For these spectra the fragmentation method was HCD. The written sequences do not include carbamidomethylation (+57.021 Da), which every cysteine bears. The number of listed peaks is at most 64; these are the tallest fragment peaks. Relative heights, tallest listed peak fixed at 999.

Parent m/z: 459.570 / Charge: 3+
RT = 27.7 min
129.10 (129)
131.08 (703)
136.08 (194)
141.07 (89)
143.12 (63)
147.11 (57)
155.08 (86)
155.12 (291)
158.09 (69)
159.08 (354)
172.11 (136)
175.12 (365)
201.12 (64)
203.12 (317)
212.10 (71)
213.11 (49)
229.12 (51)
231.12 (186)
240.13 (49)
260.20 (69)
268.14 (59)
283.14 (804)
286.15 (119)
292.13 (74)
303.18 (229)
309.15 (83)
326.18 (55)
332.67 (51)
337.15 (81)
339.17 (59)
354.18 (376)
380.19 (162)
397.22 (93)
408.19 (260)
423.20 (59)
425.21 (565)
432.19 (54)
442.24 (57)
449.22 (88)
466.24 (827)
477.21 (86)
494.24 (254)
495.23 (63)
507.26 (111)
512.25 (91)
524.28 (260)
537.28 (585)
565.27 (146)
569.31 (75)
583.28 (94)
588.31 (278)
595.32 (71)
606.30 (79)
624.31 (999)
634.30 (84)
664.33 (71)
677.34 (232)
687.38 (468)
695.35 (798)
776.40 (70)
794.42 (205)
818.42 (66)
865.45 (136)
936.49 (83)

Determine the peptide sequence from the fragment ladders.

With a charge of 3+, the precursor at m/z 459.570 amounts to 1375.688 Da as a neutral molecule.

y ladder, read from the C-terminal end, beginning with water plus a proton (19.018):
y1 175.12: +156.10 = R
y2 303.18: +128.06 = Q
y3 466.24: +163.06 = Y
y4 537.28: +71.04 = A
y5 624.31: +87.03 = S
y6 695.35: +71.04 = A
y7 794.42: +99.07 = V
y8 865.45: +71.03 = A
y9 936.49: +71.04 = A
Whole peptide (MH+) minus the last y ion: 440.21 = unidentified residues

b fragments, read from the N-terminus, starting with one proton (1.007):
b2 159.08: +158.07 = maybe A + S, or G + T; order not shown
b? 512.25: +353.17 = unidentified residues
b? 583.28: +71.03 = A

Across the two ladders, b 159.08 to the complement of y 936.49: 282.13 = unidentified residues

From these steps alone: (158.07 Da)(282.13 Da)AAVASAYQR.

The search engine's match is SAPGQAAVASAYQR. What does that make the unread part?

The gap of 158.07 is SA, calculated 158.069.
The gap of 282.13 is PGQ, calculated 282.133.
Its calculated mass is 1375.684 Da, and the precursor gives 1375.688.

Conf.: 0.99
Matched peaks: 131.08 = a2+ | 136.08 = imm. Y | 141.07 = b2-H2O+ | 155.08 = internal PG | 158.09 = y1-NH3+ | 159.08 = b2+ | 175.12 = y1+ | 283.14 = internal PGQ | 286.15 = y2-NH3+ | 303.18 = y2+ | 339.17 = y6-H2O++ | 354.18 = internal APGQ | 423.20 = b5-H2O+ | 425.21 = internal PGQAA | 449.22 = y3-NH3+ | 466.24 = y3+ | 494.24 = b6-H2O+ | 512.25 = b6+ | 524.28 = internal PGQAAV | 537.28 = y4+ | 565.27 = b7-H2O+ | 583.28 = b7+ | 606.30 = y5-H2O+ | 624.31 = y5+ | 677.34 = y6-H2O+ | 695.35 = y6+ | 776.40 = y7-H2O+ | 794.42 = y7+ | 865.45 = y8+ | 936.49 = y9+